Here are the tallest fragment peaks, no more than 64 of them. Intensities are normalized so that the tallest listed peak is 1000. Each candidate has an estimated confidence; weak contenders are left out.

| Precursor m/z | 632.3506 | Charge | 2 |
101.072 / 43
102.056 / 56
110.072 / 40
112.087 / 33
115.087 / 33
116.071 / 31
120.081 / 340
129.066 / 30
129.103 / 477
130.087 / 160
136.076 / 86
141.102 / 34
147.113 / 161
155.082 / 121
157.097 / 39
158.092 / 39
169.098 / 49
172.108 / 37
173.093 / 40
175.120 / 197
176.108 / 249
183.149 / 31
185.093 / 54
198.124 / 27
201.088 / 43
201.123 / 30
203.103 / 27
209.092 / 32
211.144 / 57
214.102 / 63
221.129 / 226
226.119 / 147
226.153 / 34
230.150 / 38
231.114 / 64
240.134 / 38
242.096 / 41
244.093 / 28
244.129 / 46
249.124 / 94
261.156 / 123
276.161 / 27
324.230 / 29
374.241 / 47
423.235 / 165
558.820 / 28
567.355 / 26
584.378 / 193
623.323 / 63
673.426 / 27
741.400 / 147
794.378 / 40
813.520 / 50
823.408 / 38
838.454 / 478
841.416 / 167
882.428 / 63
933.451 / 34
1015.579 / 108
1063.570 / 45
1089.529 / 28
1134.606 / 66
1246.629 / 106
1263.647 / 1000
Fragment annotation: 147.113 y1, 261.156 y2, 374.241 y3, 584.378 y5, 813.520 y7, 1015.579 y9, 558.820 y10++, 249.124 b2, 129.103 y1-H2O, 130.087 y1-NH3, 244.129 y2-NH3, 567.355 y5-NH3, 231.114 b2-H2O, 221.129 a2, 324.230 int(PII), 120.081 immonium F
Peptide call: FTSDTKPIINK (0.99)
PTMs: none | Share of listed intensity explained: 33% | Backbone bonds with an ion: 7 of 10 | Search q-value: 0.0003 | From protein: Nuclear pore complex protein Nup93 (NUP93, Q8N1F7) | Location: 601-611 | Taxon: Homo sapiens | Measured neutral mass: 1262.687 Da | Residues the ladder does not order: S3-D4, T5-K6, P7-I8

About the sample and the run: This sample is of Homo sapiens origin. Recorded for this sample: strain: HCT116 RAD21-mAID-mClover OsTIR1; material: chromatin-bound protein immunoprecipitate. The peptides come from proteins digested with trypsin. What were the spectra measured on? Q Exactive. Where isotope peaks gave a fragment's charge, it was converted to its singly charged m/z.